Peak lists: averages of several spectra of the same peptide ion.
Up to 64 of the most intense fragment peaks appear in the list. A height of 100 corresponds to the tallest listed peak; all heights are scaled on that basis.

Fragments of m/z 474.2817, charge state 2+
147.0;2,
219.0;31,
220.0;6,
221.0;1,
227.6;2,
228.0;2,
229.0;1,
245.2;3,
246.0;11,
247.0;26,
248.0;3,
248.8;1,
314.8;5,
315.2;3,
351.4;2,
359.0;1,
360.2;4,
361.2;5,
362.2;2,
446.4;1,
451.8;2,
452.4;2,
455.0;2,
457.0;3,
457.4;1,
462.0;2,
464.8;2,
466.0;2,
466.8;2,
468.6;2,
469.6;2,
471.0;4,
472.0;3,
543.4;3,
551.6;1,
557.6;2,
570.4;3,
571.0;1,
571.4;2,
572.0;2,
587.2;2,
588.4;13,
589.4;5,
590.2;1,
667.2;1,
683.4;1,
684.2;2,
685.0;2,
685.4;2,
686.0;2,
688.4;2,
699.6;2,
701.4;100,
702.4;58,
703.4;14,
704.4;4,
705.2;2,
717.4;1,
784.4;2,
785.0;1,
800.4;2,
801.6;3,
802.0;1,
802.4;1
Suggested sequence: FVINLDVK
How sure: 0.99
Other possibilities: nothing close
Chemical formula: C45H74N10O12
Backbone bonds with an ion: 6 of 7
Order not fixed by the main ion series: N4-L5
Interpreted peaks: 147.0 -> y1, 219.0 -> a2, 246.0 -> y2, 247.0 -> b2, 351.4 -> y6^2, 360.2 -> b3, 361.2 -> y3, 362.2 -> y3 M+1, 588.4 -> y5, 589.4 -> y5 M+1, 701.4 -> y6, 800.4 -> y7, 801.6 -> b7

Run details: organism=Danio rerio. MS2 fragmentation method: CID. Fragments were measured at unit resolution, so match them within 0.5 m/z.